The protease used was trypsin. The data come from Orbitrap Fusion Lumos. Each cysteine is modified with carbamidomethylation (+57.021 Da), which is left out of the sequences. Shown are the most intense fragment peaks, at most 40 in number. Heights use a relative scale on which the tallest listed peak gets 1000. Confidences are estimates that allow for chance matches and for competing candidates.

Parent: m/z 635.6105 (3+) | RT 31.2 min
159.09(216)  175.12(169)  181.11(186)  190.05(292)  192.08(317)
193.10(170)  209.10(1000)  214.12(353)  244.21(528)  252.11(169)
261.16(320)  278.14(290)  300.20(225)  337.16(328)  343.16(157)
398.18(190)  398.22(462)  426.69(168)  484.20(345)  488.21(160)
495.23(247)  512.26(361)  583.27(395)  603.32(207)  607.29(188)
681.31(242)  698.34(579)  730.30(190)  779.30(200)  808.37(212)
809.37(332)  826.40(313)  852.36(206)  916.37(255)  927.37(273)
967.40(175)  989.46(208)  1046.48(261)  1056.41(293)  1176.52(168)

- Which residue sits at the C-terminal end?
  K = lysine.

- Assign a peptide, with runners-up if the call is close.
  AHQM[Oxidation]VM[Oxidation]EGYQWNHNK, 99%

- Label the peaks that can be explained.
  immonium W at 159.09 | a2 at 181.11 | b2 at 209.10 | NH internal at 252.11 | y2 at 261.16 | b3 at 337.16 | y3 at 398.22 | b4 at 484.20 | y7²⁺ at 495.23 | y4 at 512.26 | b5 at 583.27 | y5-NH3 at 681.31 | y5 at 698.34 | b6 at 730.30 | y6-NH3 at 809.37 | y6 at 826.40 | b8-CH4SO at 852.36 | b8 at 916.37 | y7 at 989.46 | y8 at 1046.48

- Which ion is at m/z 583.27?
  Ion: b5. m/z: 583.27. Corresponds to the first 5 residues (AHQMV), charge 1+.

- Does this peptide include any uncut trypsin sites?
  No.

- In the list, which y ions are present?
  y2, y3, y4, y5, y6, y7 and y8.

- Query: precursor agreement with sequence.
  The calculated m/z equals 635.6104; accordingly, the error equals +0.1 ppm.